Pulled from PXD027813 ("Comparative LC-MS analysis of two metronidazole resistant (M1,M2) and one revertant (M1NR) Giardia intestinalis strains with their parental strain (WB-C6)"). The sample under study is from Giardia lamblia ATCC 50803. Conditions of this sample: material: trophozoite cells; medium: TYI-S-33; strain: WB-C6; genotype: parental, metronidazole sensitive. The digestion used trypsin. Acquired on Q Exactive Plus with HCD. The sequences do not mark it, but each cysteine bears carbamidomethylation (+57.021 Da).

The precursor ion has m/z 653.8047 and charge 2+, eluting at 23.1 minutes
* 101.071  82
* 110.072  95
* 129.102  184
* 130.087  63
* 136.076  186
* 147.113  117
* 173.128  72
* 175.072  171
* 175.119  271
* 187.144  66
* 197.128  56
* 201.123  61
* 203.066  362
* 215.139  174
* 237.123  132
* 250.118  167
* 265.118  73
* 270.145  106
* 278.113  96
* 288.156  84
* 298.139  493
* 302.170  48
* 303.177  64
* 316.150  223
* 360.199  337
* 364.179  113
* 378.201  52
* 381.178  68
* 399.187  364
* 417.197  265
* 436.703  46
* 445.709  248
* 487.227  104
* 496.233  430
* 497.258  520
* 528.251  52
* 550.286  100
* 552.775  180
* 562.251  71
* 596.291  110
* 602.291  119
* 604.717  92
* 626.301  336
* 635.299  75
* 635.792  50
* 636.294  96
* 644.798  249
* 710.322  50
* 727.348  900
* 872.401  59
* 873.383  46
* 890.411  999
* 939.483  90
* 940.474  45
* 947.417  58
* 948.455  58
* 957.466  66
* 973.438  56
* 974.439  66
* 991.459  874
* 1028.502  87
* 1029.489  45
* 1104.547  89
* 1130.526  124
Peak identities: 175.119 (y1 +R) | 303.177 (y2 +Q) | 360.199 (y3 +G) | 497.258 (y4 +H) | 626.301 (y5 +E) | 727.348 (y6 +T) | 364.179 (y6++) | 890.411 (y7 +Y) | 445.709 (y7++) | 991.459 (y8 +T) | 496.233 (y8++) | 1104.547 (y9 +L) | 552.775 (y9++) | 596.291 (y10++ +S) | 203.066 (b2 +DS) | 316.150 (b3 +L) | 417.197 (b4 +T) | 947.417 (b8) | 710.322 (y6-NH3) | 872.401 (y7-H2O) | 873.383 (y7-NH3) | 436.703 (y7-H2O++) | 974.439 (y8-NH3) | 487.227 (y8-H2O++) | 298.139 (b3-H2O) | 399.187 (b4-H2O) | 562.251 (b5-H2O) | 175.072 (a2) | 288.156 (a3) | 644.798 (p-H2O++) | 173.128 (int(SL-CO)) | 187.144 (int(LT-CO)) | 197.128 (int(LT-H2O)) | 201.123 (int(SL)) | 215.139 (int(LT)) | 237.123 (int(TY-CO)) | 265.118 (int(TY)) | 302.170 (int(SLT)) | 378.201 (int(LTY)) | 101.071 (imm(Q)) | 110.072 (imm(H)) | 136.076 (imm(Y))
Putative peptide: DSLTYTEHGQR
Probability: 0.99
Modifications: none
Molecular formula: C54H83N17O21
Precursor mass error: -0.1 ppm
From protein: Histone H4 (GL50803_00135002, A8BUJ9)
Location: 65-75
Taxon: Giardia intestinalis
Stretches of unproven order: none